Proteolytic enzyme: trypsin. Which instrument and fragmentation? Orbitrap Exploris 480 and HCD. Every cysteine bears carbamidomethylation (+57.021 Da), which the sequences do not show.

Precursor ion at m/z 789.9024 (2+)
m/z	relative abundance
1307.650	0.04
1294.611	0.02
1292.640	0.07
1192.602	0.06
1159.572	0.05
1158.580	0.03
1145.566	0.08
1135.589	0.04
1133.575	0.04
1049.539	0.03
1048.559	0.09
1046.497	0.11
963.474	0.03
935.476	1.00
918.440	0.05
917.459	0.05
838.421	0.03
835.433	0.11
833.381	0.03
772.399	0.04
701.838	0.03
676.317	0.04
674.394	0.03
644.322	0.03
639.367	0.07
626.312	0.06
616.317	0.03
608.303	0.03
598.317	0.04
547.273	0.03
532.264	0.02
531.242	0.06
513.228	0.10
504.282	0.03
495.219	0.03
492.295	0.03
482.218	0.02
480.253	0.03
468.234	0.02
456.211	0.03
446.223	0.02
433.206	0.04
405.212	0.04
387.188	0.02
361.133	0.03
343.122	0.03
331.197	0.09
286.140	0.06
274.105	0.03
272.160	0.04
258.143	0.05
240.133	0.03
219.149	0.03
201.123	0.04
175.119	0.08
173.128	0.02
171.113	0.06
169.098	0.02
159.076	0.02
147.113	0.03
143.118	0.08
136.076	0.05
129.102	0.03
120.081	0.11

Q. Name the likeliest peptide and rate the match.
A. GITN[Deamidated]GSIPMGAVFASR - confident, 99%

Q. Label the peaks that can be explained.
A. imm. F at 120.081, a2 at 143.118, internal AS at 159.076, b2 at 171.113, internal SI-CO at 173.128, y1 at 175.119, internal SI at 201.123, internal GSI-H2O at 240.133, internal GSI at 258.143, b3 at 272.160, internal TN[Deamidated]G at 274.105, internal TN[Deamidated]GS at 361.133, b4 at 387.188, internal VFAS at 405.212, y9++ at 468.234, y4 at 480.253, b6-H2O at 513.228, b6 at 531.242, b7-H2O at 626.312, b7 at 644.322, y8 at 838.421, y9-H2O at 917.459, y9-NH3 at 918.440, y9 at 935.476, y10 at 1048.559, y11 at 1135.589, y12 at 1192.602, y13 at 1307.650

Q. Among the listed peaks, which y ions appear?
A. y1, y4, y8, y9, y10, y11, y12 and y13.

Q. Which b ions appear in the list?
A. b2, b3, b4, b6 and b7.

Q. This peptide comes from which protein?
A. Omega-amino acid:pyruvate transaminase (opaA, Q1M444, Rhizobium johnstonii), residues 287 to 302.